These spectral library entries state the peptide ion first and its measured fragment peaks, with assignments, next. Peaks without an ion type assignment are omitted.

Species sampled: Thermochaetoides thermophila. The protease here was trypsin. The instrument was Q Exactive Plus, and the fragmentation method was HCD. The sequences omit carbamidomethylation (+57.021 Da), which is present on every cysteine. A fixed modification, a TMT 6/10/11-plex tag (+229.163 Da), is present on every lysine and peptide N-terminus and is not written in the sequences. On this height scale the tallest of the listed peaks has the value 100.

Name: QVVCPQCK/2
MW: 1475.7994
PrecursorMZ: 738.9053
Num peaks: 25
133.042 2 immonium C(cam)
230.170 56 tag ion
330.232 16 a1
358.228 57 b1
376.274 22 y1
386.148 3 int. CPQ
429.301 12 a2
457.296 46 b2
528.370 6 a3
536.305 17 y2
539.336 4 b3-NH3
556.364 49 b3
664.362 6 y3
688.400 13 a4
716.395 48 b4
730.395 35 prec-NH3^2
761.416 100 y4
904.423 3 y5-NH3
913.512 3 a6
921.447 68 y5
941.503 8 b6
1020.514 49 y6
1073.546 3 a7
1101.538 6 b7
1119.579 37 y7
ID confidence: 99%

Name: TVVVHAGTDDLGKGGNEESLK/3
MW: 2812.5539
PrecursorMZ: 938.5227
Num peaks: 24
230.170 61 tag ion
376.274 100 y1
430.285 17 b2
529.354 48 b3
628.421 38 b4
705.426 12 y4
738.923 18 y10^2
765.484 16 b5
795.467 45 y11^2
836.516 11 b6
852.979 30 y12^2
876.501 29 b13^2
932.522 22 prec-H2O^3
989.523 21 y15^2
1005.548 13 y7
1025.047 49 y16^2
1062.561 25 y8
1093.576 57 y17^2
1109.611 12 b9
1119.597 12 b18^2
1143.106 39 y18^2
1192.633 28 y19^2
1224.640 17 b10
1242.165 12 y20^2
ID confidence: 99%

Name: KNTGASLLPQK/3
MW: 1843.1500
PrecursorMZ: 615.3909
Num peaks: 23
183.149 8 int. LP-CO
211.143 4 int. LP
226.118 3 int. PQ
230.170 22 tag ion
292.683 3 y3-NH3^2
301.196 27 y3^2
357.738 3 y4^2
376.275 33 y1
465.792 14 b5^2
500.301 4 b6-H2O^2
504.334 10 y2
509.307 50 b6^2
556.844 12 b7-H2O^2
565.849 61 b7^2
601.386 100 y3
609.718 6 prec-NH3^3
622.391 57 b8^2
714.471 12 y4
914.584 4 y6
930.576 3 b5
1017.613 5 b6
1130.691 12 b7
1243.777 15 b8
ID confidence: 99%

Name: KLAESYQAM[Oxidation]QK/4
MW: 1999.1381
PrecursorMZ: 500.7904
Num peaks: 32
101.071 6 immonium Q
136.076 37 immonium Y
230.170 21 tag ion
244.157 4 y2-NH3^2
294.189 5 y3-CH4SO^2
326.188 7 y3^2
350.759 3 b2^2
376.275 57 y1
386.281 7 b3^2
450.799 25 b4^2
484.792 19 prec-CH4SO^4
485.043 17 prec-CH4SO^4+i
485.314 17 b5-H2O^2
487.308 33 y2-NH3
494.316 100 b5^2
504.334 70 y2
566.842 12 b6-H2O^2
575.848 79 b6^2
587.372 17 y3-CH4SO
630.872 2 b7-H2O^2
631.370 3 b7-H2O^2+i
634.340 2 y3-NH3
639.877 96 b7^2
651.370 17 y3
658.409 17 y4-CH4SO
666.387 4 b8-H2O^2
666.882 19 b8-NH3^2
675.395 42 b8^2
722.407 10 y4
748.914 2 b9^2
987.624 4 b5
1150.689 5 b6
ID confidence: 99%

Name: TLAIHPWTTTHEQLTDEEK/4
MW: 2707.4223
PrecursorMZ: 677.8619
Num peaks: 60
110.071 60 immonium H
217.082 3 int. TD
230.170 8 tag ion
240.098 2 int. EQ-H2O
256.144 10 int. PW-CO
258.108 4 int. EQ
284.139 11 int. PW
331.217 3 b1
376.275 25 y1
383.244 19 b5^2
385.186 3 int. PWT
444.301 6 b2
487.307 2 y2-H2O
487.344 2 a3
496.943 8 b11^3
505.318 28 y2
515.338 46 b3
524.810 4 b7^2
537.286 2 y7-H2O^2
539.957 23 b12^3
566.328 4 b8-H2O^2
575.334 4 b8^2
582.643 39 b13^3
587.280 3 int. PWTTT
600.428 7 a4
616.350 8 y3-H2O
620.339 6 b14^3
620.672 7 b14^3+i
625.858 3 b9^2
628.422 100 b4
634.360 35 y3
648.658 3 y14^3
648.987 4 y14^3+i
667.376 18 b10-H2O^2
673.359 5 prec-H2O^4
673.608 8 prec-NH3^4
673.858 6 prec-NH3^4+i
692.363 6 b16^3
724.340 4 int. PWTTTH
735.907 5 b11-H2O^2
737.487 12 a5
744.911 7 b11^2
749.387 49 y4
765.482 53 b5
780.391 4 y11^2
809.433 15 b12^2
821.909 5 y12-H2O^2
830.915 11 y12^2
850.435 70 y5
873.463 6 b13^2
914.947 3 y13-H2O^2
915.445 4 y13-NH3^2
923.955 8 y13^2
945.513 3 y6-H2O
963.523 23 y6
963.973 7 y14-NH3^2
972.481 18 y14^2
1074.555 4 y7-NH3
1091.577 7 y7
1220.622 5 y8
ID confidence: 99%